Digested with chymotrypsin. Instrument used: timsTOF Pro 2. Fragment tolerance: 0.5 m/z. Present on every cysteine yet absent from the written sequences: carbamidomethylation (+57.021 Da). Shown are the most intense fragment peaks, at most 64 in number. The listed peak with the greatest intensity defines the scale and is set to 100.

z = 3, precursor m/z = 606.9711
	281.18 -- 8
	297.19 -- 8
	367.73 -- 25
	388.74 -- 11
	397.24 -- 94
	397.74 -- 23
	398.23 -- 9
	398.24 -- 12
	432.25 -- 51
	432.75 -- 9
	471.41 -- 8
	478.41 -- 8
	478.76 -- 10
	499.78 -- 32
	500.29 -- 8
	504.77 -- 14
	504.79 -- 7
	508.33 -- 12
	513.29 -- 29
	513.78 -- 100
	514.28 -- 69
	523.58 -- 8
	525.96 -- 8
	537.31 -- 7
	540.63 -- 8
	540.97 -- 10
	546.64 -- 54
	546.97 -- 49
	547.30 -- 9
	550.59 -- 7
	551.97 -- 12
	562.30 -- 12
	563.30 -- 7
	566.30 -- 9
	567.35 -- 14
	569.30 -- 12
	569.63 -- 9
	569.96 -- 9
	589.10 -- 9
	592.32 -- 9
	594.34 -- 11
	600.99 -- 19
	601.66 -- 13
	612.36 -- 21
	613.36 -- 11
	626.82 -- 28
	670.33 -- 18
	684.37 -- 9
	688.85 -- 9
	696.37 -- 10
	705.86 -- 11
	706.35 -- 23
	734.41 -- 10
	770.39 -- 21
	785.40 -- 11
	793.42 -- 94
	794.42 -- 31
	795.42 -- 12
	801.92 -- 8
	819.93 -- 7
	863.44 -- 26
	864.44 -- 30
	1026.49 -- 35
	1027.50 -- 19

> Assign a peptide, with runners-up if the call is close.
LHRTPEEYPESAKVY (0.99)

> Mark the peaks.
281.18 y2 | 567.35 y5 | 696.37 y6 | 793.42 y7 | 397.24 y7(2+) | 478.76 y8(2+) | 508.33 b4 | 734.41 b6 | 367.73 b6(2+) | 863.44 b7 | 432.25 b7(2+) | 1026.49 b8 | 562.30 b9(2+) | 626.82 b10(2+) | 670.33 b11(2+) | 705.86 b12(2+) | 546.64 b14(3+) | 504.79 b8-18(2+) | 513.78 b8(2+) or b13(3+) | 600.99 p-18(3+) | 794.42 y7 isotope | 1027.50 b8 isotope

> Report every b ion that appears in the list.
b4, b6, b7, b8, b9, b10, b11, b12 and b14.

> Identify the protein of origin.
N(G),N(G)-dimethylarginine dimethylaminohydrolase 1 (DDAH1, O94760), residues 235 to 249.

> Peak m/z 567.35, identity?
The ion y5 accounts for m/z 567.35: the last 5 residues (SAKVY), charge 1+.